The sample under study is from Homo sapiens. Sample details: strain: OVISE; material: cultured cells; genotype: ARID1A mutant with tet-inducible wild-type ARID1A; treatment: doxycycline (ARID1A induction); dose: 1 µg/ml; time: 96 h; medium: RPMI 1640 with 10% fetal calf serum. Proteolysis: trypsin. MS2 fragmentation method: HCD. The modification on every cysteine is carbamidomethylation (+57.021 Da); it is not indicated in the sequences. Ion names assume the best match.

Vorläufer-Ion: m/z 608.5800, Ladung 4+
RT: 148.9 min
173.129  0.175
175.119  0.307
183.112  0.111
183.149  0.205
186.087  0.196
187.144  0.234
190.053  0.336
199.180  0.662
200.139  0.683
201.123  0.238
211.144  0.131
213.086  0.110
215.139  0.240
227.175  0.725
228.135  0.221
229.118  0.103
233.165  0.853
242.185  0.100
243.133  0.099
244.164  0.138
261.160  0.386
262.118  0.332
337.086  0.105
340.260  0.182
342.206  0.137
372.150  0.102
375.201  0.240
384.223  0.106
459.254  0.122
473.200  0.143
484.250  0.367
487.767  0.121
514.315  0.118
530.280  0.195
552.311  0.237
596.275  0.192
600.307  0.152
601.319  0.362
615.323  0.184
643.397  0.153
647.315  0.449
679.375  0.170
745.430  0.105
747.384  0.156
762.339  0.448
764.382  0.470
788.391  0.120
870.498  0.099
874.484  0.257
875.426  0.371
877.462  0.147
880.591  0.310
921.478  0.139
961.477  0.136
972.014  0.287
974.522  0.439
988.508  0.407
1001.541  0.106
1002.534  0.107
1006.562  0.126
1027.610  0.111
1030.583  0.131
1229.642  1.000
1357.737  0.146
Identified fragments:
175.119: y1
459.254: y3
530.280: y4
601.319: y5
764.382: y6
877.462: y7
974.522: y8
487.767: y8(2+)
1229.642: y11
615.323: y11(2+)
1357.737: y12
679.375: y12(2+)
921.478: y17(2+)
972.014: y18(2+)
261.160: b2
375.201: b3
233.165: a2
372.150: internal-DNAA
384.223: internal-KPGT
Peptide: IFNITDNAAIKPGTPLYAAHFR selected as M+1 (high)
Formula: C113H172N30O30; Calculated mass: 2429.2856 Da; From protein: Large ribosomal subunit protein uL3m (MRPL3, P09001); Taxon: Homo sapiens; Neutral mass: 2430.291 Da (M+1 peak); Order not shown by the fragments: I1-F2, D6-I10, P12-T14, H20-F21